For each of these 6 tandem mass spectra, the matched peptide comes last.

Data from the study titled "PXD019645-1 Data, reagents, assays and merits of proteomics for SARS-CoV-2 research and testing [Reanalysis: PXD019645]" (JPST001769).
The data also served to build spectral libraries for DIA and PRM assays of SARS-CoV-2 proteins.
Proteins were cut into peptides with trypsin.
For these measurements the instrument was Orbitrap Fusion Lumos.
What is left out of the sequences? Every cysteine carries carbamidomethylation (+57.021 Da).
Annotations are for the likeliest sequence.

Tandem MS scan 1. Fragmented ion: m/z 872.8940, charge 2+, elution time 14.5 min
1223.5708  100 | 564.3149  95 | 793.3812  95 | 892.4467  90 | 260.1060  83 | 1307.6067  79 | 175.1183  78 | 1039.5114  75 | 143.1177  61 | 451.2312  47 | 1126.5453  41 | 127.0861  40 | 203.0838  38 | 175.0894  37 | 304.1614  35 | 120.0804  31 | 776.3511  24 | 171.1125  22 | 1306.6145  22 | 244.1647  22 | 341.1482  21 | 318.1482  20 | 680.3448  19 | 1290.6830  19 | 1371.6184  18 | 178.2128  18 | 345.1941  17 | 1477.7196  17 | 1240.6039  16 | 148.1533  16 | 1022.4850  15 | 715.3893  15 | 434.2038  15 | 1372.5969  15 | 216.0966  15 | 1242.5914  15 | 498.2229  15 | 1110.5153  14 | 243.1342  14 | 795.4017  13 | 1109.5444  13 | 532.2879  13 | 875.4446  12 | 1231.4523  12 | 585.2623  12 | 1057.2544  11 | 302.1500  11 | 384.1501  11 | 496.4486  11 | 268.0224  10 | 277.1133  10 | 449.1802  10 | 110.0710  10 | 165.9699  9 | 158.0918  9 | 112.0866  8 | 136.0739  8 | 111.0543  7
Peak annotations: 175.1183 y1 +R | 304.1614 y2 +E | 451.2312 y3 +F | 564.3149 y4 +I | 793.3812 y6 +ND | 892.4467 y7 +V | 1039.5114 y8 +F | 1126.5453 y9 +S | 1240.6039 y10 +N | 1371.6184 y11 +M | 203.0838 b2 +AM | 260.1060 b3 +G | 158.0918 y1-NH3 | 434.2038 y3-NH3 | 776.3511 y6-NH3 | 1022.4850 y8-NH3 | 1109.5444 y9-NH3 | 1223.5708 y10-NH3 | 175.0894 a2 | 112.0866 immonium R-NH3 | 120.0804 immonium F
Leading candidate: AMGNMNSFVNDIFER
Estimated confidence: 99%
PTMs: none
Formula: C74H113N21O24S2
Theoretical neutral mass: 1743.7709 Da
Error: +1.5 ppm
Backbone bonds with an ion: 12 of 14
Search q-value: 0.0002
Measured neutral mass: 1743.773 Da

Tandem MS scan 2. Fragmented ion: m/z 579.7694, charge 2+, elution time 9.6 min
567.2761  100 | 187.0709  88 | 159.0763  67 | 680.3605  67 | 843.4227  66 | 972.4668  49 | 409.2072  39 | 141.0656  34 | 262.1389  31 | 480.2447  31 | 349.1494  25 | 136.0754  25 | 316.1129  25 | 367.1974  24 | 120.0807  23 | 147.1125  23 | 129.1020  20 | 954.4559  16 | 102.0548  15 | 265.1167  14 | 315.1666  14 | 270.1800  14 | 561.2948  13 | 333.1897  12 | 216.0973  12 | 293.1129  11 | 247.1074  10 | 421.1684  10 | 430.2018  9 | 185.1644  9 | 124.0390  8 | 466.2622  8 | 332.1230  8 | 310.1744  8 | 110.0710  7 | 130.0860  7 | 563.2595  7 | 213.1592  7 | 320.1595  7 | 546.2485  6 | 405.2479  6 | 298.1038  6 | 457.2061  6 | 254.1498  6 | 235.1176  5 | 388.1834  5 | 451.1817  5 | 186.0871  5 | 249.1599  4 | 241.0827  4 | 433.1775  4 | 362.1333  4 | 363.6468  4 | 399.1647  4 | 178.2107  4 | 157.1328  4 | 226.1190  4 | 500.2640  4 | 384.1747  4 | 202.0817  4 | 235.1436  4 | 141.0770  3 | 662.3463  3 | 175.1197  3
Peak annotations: 147.1125 y1 +K | 262.1389 y2 +D | 409.2072 y3 +F | 480.2447 y4 +A | 567.2761 y5 +S | 680.3605 y6 +L | 843.4227 y7 +Y | 972.4668 y8 +E | 187.0709 b2 +GE | 316.1129 b3 +E | 129.1020 y1-H2O | 130.0860 y1-NH3 | 662.3463 y6-H2O | 954.4559 y8-H2O | 298.1038 b3-H2O | 159.0763 a2 | 265.1167 int(EY-CO) | 293.1129 int(EY) | 421.1684 int(SAFD) | 102.0548 immonium E | 120.0807 immonium F | 136.0754 immonium Y
Leading candidate: GEEYLSAFDK
Estimated confidence: 99%
PTMs: none
Formula: C52H75N11O19
Theoretical neutral mass: 1157.5241 Da
Error: +0.2 ppm
Backbone bonds with an ion: 8 of 9
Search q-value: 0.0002
Measured neutral mass: 1157.524 Da

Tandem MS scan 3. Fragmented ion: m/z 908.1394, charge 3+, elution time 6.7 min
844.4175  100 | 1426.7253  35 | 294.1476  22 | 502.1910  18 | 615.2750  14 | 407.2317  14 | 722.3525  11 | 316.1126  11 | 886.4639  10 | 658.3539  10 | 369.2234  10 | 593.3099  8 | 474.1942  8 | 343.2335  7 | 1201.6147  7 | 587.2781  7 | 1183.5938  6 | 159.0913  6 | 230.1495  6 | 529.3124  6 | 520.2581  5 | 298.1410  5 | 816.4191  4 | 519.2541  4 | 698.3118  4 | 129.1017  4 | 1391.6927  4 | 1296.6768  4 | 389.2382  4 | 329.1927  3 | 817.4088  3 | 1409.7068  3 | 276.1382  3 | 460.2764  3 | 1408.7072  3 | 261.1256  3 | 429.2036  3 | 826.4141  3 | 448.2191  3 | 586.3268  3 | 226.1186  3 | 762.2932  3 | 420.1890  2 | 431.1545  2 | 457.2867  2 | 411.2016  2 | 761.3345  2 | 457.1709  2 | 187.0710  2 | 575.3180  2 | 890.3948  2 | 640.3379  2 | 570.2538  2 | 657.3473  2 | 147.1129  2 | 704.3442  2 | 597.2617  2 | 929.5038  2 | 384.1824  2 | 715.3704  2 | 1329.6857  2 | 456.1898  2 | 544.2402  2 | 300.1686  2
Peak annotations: 329.1927 y3 +PGR | 457.2867 y4 +K | 715.3704 y6 +EE | 816.4191 y7 +T | 929.5038 y8 +I | 1201.6147 y11 +GTN | 1426.7253 y13 +PQ | 886.4639 b8 | 1183.5938 b11 +PEA | 1296.6768 b12 +I | 1408.7072 y13-H2O | 1409.7068 y13-NH3 | 230.1495 a2 | 298.1410 int(PEA)
Leading candidate: KEVTQATQPEAIPQGTNITEEKPGR
Estimated confidence: 99%
PTMs: none
Formula: C115H192N34O42
Theoretical neutral mass: 2721.3933 Da
Error: +1.1 ppm
Backbone bonds with an ion: 9 of 24
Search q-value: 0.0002
Measured neutral mass: 2721.396 Da

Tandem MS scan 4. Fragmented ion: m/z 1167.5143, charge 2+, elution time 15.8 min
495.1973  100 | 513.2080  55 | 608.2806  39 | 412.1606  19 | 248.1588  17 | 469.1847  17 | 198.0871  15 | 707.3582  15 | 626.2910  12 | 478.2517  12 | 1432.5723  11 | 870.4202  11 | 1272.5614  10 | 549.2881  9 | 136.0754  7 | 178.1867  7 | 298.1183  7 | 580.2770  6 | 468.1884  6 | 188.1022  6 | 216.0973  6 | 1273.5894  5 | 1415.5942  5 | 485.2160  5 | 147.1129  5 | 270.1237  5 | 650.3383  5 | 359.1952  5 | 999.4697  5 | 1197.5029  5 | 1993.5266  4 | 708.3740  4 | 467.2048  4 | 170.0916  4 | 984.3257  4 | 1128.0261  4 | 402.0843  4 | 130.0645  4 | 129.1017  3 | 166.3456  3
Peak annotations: 147.1129 y1 +K | 248.1588 y2 +T | 478.2517 y4 +TE | 549.2881 y5 +A | 650.3383 y6 +T | 707.3582 y7 +G | 870.4202 y8 +Y | 999.4697 y9 +E | 608.2806 y11^2 +TD | 1272.5614 y12 +G | 1432.5723 y13 +C | 298.1183 b2 +[Gln->pyro-Glu]-QW | 412.1606 b3 +N | 513.2080 b4 +T | 626.2910 b5 +L | 129.1017 y1-H2O | 359.1952 y3-H2O | 495.1973 b4-H2O | 270.1237 a2 | 485.2160 a4 | 188.1022 int(NT-CO) | 198.0871 int(NT-H2O) | 216.0973 int(NT) | 136.0754 immonium Y
Leading candidate: [Gln->pyro-Glu]-QWNTLYLCGTDEYGTATETK
Estimated confidence: 99%
PTMs: cyclisation to pyroglutamate on the N-terminus
Formula: C102H148N24O37S
Theoretical neutral mass: 2333.0158 Da
Error: -0.7 ppm
Backbone bonds with an ion: 15 of 19
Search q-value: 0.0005
Measured neutral mass: 2333.014 Da

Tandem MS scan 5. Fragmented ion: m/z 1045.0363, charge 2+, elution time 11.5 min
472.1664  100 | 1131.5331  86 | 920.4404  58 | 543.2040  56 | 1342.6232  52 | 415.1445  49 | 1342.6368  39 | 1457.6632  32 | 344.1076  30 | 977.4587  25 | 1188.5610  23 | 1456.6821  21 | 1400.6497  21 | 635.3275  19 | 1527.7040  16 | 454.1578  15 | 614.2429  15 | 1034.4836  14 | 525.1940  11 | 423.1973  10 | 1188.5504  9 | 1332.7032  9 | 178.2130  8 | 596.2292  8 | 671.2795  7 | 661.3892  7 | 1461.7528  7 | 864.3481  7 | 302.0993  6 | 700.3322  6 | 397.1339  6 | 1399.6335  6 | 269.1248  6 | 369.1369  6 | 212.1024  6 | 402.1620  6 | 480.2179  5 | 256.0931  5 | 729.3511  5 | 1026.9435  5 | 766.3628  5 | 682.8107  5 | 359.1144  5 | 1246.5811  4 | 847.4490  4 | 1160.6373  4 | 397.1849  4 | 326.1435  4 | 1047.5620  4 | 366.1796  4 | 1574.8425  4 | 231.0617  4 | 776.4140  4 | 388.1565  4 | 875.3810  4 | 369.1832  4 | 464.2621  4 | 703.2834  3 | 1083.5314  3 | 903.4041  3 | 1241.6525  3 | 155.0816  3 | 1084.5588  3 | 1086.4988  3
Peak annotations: 661.3892 y6 | 776.4140 y7 +D | 847.4490 y8 +A | 1047.5620 y10 +SL | 1160.6373 y11 +L | 1332.7032 y13 +GD | 1461.7528 y14 +E | 1574.8425 y15 +L | 369.1832 b4-H2O
Leading candidate: LDSAQLEGDLSLADKDVTAK
Estimated confidence: 90%
PTMs: none
Formula: C88H149N23O35
Theoretical neutral mass: 2088.0586 Da
Error: -0.3 ppm
Backbone bonds with an ion: 8 of 19
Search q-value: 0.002
Measured neutral mass: 2088.058 Da

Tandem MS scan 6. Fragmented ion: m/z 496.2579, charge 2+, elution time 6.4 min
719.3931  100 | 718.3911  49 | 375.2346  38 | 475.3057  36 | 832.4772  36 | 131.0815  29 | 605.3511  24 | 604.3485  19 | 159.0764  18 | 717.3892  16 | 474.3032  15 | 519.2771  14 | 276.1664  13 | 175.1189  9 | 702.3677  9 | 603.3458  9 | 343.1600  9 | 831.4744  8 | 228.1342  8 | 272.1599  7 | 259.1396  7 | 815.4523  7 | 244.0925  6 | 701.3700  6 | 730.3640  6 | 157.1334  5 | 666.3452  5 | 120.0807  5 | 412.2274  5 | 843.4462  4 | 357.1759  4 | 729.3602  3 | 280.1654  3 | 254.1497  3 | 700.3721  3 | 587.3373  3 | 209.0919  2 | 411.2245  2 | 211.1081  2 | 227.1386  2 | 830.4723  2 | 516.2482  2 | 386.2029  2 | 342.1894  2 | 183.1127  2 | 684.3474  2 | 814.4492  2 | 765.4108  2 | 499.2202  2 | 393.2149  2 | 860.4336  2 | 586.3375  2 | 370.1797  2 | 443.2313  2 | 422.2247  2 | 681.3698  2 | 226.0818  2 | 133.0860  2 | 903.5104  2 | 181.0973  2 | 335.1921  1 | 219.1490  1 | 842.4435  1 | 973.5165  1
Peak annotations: 335.1921 y3 +STK | 422.2247 y4 +S | 519.2771 y5 +P | 666.3452 y6 +F | 765.4108 y7 +V | 209.0919 b2-H2O | 120.0807 immonium F
Leading candidate: EPVFPSSTK
Estimated confidence: 90%
PTMs: none
Formula: C45H70N10O15
Theoretical neutral mass: 990.5022 Da
Error: -1.0 ppm
Backbone bonds with an ion: 5 of 8
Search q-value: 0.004
Measured neutral mass: 990.501 Da